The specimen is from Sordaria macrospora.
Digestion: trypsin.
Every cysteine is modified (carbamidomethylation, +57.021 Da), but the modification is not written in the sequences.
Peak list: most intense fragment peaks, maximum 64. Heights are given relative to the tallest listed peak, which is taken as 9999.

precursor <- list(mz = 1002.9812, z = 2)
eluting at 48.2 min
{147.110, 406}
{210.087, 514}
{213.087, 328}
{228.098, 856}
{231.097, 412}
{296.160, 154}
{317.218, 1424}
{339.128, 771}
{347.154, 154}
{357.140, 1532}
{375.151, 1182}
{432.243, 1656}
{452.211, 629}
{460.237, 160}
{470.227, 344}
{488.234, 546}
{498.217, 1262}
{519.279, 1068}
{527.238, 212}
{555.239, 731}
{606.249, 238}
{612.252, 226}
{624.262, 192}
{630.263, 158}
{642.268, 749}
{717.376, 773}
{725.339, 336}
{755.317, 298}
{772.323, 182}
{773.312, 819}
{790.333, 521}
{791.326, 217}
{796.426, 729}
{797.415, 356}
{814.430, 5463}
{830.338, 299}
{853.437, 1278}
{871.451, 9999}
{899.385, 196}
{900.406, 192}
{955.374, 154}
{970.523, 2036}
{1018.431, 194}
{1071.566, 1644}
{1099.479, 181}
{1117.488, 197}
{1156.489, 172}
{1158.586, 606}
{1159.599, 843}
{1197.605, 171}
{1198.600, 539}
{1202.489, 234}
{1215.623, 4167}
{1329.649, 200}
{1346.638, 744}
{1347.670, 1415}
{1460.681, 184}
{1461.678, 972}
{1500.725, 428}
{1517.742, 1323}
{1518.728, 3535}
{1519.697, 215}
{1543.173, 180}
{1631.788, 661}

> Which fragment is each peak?
y1 +K 147.11, y3 +GI 317.22, y4 +N[Deamidated] 432.24, y5 +S 519.28, y7 +PT 717.38, y8 +P 814.43, y9 +G 871.45, y10 +V 970.52, y11 +T 1071.57, y12 +S 1158.59, y13 +G 1215.62, y14 +M 1346.64, y15 +N 1460.68, y16 +G 1517.74, b4 375.15, b5 +I 488.23, b8 +GNM 790.33, y8-H2O 796.43, y8-NH3 797.42, y9-H2O 853.44, y13-H2O 1197.61, y13-NH3 1198.60, y14-NH3 1329.65, y16-NH3 1500.73, b3-H2O 228.10, b4-H2O 357.14, b5-H2O 470.23, b6-H2O 527.24, b7-NH3 642.27, b8-H2O 772.32, b8-NH3 773.31, b9-NH3 830.34, b11-NH3 1018.43, b12-NH3 1117.49, a4 347.15, a5 460.24, internal-TE-H2O 213.09, internal-TE 231.10, internal-PPT 296.16, internal-PPTSN[Deamidated] 498.22, internal-PPTSN[Deamidated]G 555.24, y12 isotope 1159.60

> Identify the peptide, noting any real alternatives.
GSTEIGNMGSTVGPPTSN[Deamidated]GIK
Estimated confidence: 0.99
Lower-ranked matches: none

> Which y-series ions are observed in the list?
y1, y3, y4, y5, y7, y8, y9, y10, y11, y12, y13, y14, y15 and y16.